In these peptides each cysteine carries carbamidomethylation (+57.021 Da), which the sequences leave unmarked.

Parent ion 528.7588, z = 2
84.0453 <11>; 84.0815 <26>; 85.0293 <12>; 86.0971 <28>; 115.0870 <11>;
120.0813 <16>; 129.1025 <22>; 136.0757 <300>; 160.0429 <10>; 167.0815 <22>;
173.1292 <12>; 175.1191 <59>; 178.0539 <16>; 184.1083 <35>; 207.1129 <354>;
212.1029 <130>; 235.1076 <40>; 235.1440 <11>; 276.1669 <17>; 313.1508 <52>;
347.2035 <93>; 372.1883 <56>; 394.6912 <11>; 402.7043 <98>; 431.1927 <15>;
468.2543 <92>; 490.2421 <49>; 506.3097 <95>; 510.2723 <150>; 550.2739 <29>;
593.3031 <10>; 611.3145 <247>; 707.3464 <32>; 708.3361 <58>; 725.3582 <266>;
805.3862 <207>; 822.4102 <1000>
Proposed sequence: AYPNTYATR - 0.99
Modified residues: none; Molecular formula: C47H69N13O15; Theoretical neutral mass: 1055.5036 Da; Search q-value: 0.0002; Precursor neutral mass: 1055.503 Da; Residues the ladder does not order: A1-Y2
Interpreted peaks: 822.4102 y7 | 207.1129 a2 | 136.0757 Imm-Y | 725.3582 y6 | 611.3145 y5 | 805.3862 y7-NH3 | 510.2723 y4 | 212.1029 internal PN | 402.7043 y7-H2O++ | 347.2035 y3 | 175.1191 y1 | 708.3361 y6-NH3 | 313.1508 internal PNT | 235.1076 b2 | 184.1083 internal PN-CO | 707.3464 y6-H2O | 276.1669 y2 | 593.3031 y5-H2O

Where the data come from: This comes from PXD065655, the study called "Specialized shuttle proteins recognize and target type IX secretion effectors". organism=Flavobacterium johnsoniae. The sample: strain: CJ1827 (streptomycin-resistant derivative of ATCC 17061); material: cell lysate; medium: Casitone Yeast Extract (CYE); extract: anti-GFP co-immunoprecipitation after DSSO cross-linking. The proteins underwent trypsin digestion. The instrument in this experiment was Q Exactive Plus. Multiply charged fragments may be listed at their singly charged m/z, since the data were charge-deconvoluted.